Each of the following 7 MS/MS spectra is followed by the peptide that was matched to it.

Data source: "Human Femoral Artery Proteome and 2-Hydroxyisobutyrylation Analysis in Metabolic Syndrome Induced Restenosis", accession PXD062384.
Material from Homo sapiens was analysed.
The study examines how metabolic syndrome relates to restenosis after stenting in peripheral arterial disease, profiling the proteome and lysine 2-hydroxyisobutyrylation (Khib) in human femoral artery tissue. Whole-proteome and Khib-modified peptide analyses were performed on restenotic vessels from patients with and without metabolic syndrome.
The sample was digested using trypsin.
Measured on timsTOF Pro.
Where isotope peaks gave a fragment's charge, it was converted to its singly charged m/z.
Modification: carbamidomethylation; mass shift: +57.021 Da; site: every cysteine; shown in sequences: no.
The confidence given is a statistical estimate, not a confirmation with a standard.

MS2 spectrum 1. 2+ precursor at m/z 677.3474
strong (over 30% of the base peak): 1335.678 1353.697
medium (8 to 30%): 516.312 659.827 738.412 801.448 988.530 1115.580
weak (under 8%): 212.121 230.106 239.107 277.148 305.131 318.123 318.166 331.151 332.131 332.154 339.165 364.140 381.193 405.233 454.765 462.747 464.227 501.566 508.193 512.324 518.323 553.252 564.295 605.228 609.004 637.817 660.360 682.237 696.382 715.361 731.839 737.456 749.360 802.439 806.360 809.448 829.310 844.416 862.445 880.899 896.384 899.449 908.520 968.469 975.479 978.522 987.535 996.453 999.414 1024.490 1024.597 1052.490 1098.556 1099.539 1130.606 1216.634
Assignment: HTQWGLDLLDR 0.90
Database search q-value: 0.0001
Order not shown by the fragments: G5-D7, L8-R11
Peak assignments:
y4	516.312
b4	553.252
y7	801.448
y8	987.535
y9-17	1098.556
y9	1115.580
y10	1216.634
parent	1353.697

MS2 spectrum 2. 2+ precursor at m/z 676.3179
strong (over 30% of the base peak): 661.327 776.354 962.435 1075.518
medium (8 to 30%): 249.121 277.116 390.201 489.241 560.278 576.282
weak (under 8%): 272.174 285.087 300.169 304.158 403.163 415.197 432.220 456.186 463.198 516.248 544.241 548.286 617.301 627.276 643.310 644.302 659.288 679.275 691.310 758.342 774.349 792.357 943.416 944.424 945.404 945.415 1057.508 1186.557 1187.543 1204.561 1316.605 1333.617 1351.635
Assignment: FEIWDTAGQER 0.99
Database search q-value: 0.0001
Order not shown by the fragments: E10-R11
Peak assignments:
a2	249.121
int. IW-28	272.174
b2	277.116
int. IW	300.169
y2	304.158
b3	390.201
int. WDT	403.163
y3-17	415.197
y3	432.220
y4	489.241
int. IWDT	516.248
int. EIWD	544.241
a4	548.286
y5	560.278
b4	576.282
y6-18	643.310
y6-17	644.302
y6	661.327
b5	691.310
y7-18	758.342
b6-18	774.349
y7	776.354
b6	792.357
y8-18	944.424
y8-17	945.404
y8	962.435
y9-18	1057.508
y9	1075.518
y10-18	1186.557
y10-17	1187.543
y10	1204.561
parent	1351.635

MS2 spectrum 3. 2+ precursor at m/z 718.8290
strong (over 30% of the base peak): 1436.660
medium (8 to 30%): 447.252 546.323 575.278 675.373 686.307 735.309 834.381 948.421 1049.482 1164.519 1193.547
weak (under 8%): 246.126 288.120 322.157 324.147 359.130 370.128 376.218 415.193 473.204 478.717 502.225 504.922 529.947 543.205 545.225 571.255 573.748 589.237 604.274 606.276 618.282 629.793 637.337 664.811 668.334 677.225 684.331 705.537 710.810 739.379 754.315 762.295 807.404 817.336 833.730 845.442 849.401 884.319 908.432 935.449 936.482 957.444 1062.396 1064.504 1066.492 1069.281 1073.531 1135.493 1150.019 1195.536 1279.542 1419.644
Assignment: DKEEEMEVATQK 0.90
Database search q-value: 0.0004
Order not shown by the fragments: D1-K2, E5-M6, T10-K12
Peak assignments:
y3	376.218
y4	447.252
y5	546.323
y6	675.373
b6	762.295
y8	935.449
y9	1064.504
y10	1193.547
parent	1436.660

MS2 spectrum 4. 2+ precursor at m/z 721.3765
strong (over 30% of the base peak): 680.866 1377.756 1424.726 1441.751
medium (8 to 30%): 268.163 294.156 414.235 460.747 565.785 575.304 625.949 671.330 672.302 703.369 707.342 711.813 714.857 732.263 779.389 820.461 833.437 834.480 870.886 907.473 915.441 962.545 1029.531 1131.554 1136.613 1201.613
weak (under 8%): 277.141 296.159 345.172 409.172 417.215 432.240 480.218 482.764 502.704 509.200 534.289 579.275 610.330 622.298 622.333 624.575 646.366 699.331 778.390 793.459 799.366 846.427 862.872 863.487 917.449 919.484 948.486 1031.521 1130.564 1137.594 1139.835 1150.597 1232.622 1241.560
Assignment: QIATLHAQVADM(+15.99)K 0.90
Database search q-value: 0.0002
Order not shown by the fragments: Q1-T4, D11-K13
Peak assignments:
b3-17	296.159
y6-18^2	345.172
y3	409.172
b4	414.235
b8^2	432.240
y4	480.218
y5	579.275
b6-18	646.366
y6	707.342
y7	778.390
b8	863.487
y8	915.441
b9	962.545
y11-64	1136.613
parent	1441.751

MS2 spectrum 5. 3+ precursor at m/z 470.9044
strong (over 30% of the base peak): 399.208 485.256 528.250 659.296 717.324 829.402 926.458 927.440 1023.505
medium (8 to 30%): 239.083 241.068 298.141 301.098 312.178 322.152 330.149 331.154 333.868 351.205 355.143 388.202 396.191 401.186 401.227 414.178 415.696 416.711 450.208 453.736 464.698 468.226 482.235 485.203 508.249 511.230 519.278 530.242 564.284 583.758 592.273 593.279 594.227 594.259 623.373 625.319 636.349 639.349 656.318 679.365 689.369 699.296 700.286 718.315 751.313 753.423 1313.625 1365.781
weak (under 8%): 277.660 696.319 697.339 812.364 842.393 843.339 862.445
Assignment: VKCPPIGMESHR 0.99
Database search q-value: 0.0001
Order not shown by the fragments: I6-G7, H11-R12
Peak assignments:
y2	312.178
y5^2	330.149
int. CPP	355.143
b3	388.202
y3	399.208
b4-17	468.226
b4	485.256
y4-17	511.230
y4	528.250
y10-17^2	583.758
y10^2	592.273
y11^2	656.318
y5	659.296
y6-17	699.296
y7-17	812.364
y7	829.402
y8	926.458
y9	1023.505

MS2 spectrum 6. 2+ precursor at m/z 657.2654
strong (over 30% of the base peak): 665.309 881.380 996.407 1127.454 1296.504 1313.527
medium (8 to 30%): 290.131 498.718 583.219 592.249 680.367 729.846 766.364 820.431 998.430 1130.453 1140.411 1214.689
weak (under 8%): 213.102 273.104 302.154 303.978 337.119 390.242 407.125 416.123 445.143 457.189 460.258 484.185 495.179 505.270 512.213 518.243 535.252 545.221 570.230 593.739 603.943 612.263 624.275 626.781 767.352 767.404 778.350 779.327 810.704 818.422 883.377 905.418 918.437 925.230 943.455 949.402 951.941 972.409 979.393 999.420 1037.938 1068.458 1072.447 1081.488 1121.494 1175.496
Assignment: WMDDTCDSKR 0.99
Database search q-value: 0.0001
Order not shown by the fragments: S8-R10
Peak assignments:
a2	290.131
y3	390.242
y4	505.270
y5	665.309
y6	766.364
y7	881.380
y8-17	979.393
y8	996.407
y9	1127.454
parent	1313.527

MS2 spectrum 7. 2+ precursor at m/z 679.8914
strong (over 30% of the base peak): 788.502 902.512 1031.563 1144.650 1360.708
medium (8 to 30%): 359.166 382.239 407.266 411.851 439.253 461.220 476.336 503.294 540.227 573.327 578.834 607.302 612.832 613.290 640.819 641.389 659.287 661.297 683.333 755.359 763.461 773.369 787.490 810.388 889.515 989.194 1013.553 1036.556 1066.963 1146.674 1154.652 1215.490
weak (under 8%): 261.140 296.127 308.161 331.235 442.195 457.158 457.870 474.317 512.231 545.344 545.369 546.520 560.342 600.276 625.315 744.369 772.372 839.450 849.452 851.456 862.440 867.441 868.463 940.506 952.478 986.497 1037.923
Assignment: TLIEDEIATILK 0.99
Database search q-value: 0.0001
Order not shown by the fragments: T1-L2, E6-I7, A8-T9, I10-K12
Peak assignments:
b4-18	439.253
y5	545.369
b6-18	683.333
y7	787.490
b8-18	867.441
y8	902.512
b9	986.497
y9-18	1013.553
y9	1031.563
y10	1144.650